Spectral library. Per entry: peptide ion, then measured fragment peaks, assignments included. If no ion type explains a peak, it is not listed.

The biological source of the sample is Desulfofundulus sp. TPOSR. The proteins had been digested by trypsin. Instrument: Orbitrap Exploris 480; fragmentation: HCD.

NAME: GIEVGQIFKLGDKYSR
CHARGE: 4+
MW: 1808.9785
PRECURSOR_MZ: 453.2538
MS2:
101.071|43(imm Q) 102.056|111(imm E) 120.081|42(imm F)
143.118|999(a2) 171.113|212(b2) 186.088|164(int. GQ)
243.135|50(int. IE) 262.150|39(y2) 276.174|43(int. FK)
285.157|100(int. VGQ) 300.159|34(b3) 425.218|68(y3)
471.263|65(y12^3) 471.601|78(y12^3 iso1) 483.774|129(y8^2)
504.290|51(y13^3) 504.620|62(y13^3 iso1) 553.310|118(y4)
557.309|369(y9^2) 613.850|178(y10^2) 614.352|194(y10^2 iso1)
669.364|43(y11-NH3^2) 669.865|64(y11-NH3^2 iso1) 697.875|92(y12-NH3^2)
706.391|439(y12^2) 725.356|171(y6) 838.444|159(y7)
966.549|69(y8) 1113.619|35(y9)
Match confidence: 0.99

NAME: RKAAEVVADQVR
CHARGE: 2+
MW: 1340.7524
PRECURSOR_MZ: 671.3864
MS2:
112.088|37(imm R-NH3) 157.109|127(y1-H2O) 158.094|21(y1-NH3)
175.120|186(y1) 257.164|23(y2-NH3) 268.180|26(b2-NH3)
274.186|15(y2) 402.248|543(y3) 470.765|32(b9^2)
534.796|47(b10^2) 556.324|76(b5) 584.329|30(b11^2)
593.335|51(y11^2) 655.393|41(b6) 662.377|133(p-H2O^2)
662.873|999(p-NH3^2) 687.384|28(y6) 754.465|57(b7)
786.441|77(y7) 825.501|44(b8) 915.499|31(y8)
923.492|48(b9-NH3) 940.525|603(b9) 986.540|44(y9)
1051.565|19(b10-NH3) 1057.572|89(y10) 1068.598|80(b10)
1139.656|72(a11) 1167.646|118(b11) 1185.655|163(y11)
Match confidence: 0.99